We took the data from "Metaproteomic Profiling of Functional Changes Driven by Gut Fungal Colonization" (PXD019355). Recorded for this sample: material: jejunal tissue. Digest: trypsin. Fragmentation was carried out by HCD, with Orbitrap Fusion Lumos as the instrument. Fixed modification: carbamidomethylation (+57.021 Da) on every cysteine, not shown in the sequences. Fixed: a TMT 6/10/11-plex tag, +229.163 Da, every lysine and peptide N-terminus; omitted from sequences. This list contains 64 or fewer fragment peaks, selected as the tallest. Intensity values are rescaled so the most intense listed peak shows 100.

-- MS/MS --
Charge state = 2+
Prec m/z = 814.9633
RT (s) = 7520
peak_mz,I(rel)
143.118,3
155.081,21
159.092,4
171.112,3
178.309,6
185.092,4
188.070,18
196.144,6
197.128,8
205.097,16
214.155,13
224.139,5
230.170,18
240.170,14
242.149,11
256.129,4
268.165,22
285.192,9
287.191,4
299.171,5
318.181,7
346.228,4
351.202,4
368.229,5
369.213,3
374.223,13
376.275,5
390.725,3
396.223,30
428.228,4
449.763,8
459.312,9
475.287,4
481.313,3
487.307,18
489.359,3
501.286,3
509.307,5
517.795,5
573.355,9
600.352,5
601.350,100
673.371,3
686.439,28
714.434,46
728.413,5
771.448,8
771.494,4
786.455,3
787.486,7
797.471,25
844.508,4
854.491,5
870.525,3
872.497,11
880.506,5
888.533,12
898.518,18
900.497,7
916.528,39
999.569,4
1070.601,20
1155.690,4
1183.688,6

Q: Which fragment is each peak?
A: 205.097 (y1 +W), 318.181 (y2 +I), 287.191 (b1 +G), 374.223 (b2 +S), 487.307 (b3 +L), 601.350 (b4 +N), 714.434 (b5 +I), 916.528 (b7 +TT), 1070.601 (b9 +PG), 1183.688 (b10 +I), 428.228 (y3-H2O), 797.471 (b6-H2O), 898.518 (b7-H2O), 346.228 (a2), 459.312 (a3), 573.355 (a4), 686.439 (a5), 888.533 (a7), 1155.690 (a10), 143.118 (internal-GI-CO), 155.081 (internal-PG), 171.112 (internal-GI), 214.155 (internal-IQ-CO), 242.149 (internal-IQ), 256.129 (internal-TPG), 268.165 (internal-PGI), 299.171 (internal-GIQ), 369.213 (internal-TPGI), 396.223 (internal-PGIQ), 509.307 (internal-PGIQI), 159.092 (imm(W)), 230.170 (intact tag)

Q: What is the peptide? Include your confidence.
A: GSLNITTPGIQIW - almost certain

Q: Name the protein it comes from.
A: Villin-1 (Vil1, Q62468), residues 10 to 22.

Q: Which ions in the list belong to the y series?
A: y1 and y2.

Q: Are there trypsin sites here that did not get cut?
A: Missed sites: 0.